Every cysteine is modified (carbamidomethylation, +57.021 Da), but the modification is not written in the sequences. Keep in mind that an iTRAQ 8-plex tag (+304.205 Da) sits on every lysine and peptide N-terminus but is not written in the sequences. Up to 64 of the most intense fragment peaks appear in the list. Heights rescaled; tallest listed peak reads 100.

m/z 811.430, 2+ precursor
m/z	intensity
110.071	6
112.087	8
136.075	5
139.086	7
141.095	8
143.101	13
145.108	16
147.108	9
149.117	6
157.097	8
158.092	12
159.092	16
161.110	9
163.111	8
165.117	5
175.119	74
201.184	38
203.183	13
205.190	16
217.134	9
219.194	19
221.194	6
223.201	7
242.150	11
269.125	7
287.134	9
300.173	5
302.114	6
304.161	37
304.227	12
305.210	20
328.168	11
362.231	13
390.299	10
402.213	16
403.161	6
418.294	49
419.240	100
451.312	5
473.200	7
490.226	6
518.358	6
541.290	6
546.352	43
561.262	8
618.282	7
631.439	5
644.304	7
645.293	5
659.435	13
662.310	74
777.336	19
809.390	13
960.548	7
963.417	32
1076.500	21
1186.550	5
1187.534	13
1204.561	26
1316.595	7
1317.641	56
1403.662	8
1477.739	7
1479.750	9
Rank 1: LQIWDTAGQ[+0.9840]ER - high, 85%; or LQLWDTAGQ[+0.9840]ER - very low, 15%
Modified residues: deamidation on Q9
Elemental formula: C64[13C]7H112N19[15N]O23
Calculated mass: 1620.8414 Da
Matched intensity: 53%
Precursor neutral mass: 1620.845 Da
Fragment ions (top candidate): y1 = 175.119 | y2 = 304.161 | y4 = 490.226 | y5 = 561.262 | y6 = 662.310 | y7 = 777.336 | y8 = 963.417 | y9 = 1076.500 | y10 = 1204.561 | b1 = 418.294 | b2 = 546.352 | b3 = 659.435 | b5 = 960.548 | y1-NH3 = 158.092 | y2-NH3 = 287.134 | y4-NH3 = 473.200 | y6-H2O = 644.304 | y10-H2O = 1186.550 | y10-NH3 = 1187.534 | a1 = 390.299 | a2 = 518.358 | a3 = 631.439 | QI internal = 242.150 | IW internal = 300.173 | WD internal = 302.114 | WDT internal = 403.161 | imm R-NH3 = 112.087 | imm W = 159.092 | tag ion = 305.210

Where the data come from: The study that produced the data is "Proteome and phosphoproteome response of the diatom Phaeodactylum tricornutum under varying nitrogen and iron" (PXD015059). The sample comes from Phaeodactylum tricornutum. Protein digestion was performed with trypsin. The instrument in this experiment was LTQ Orbitrap Velos.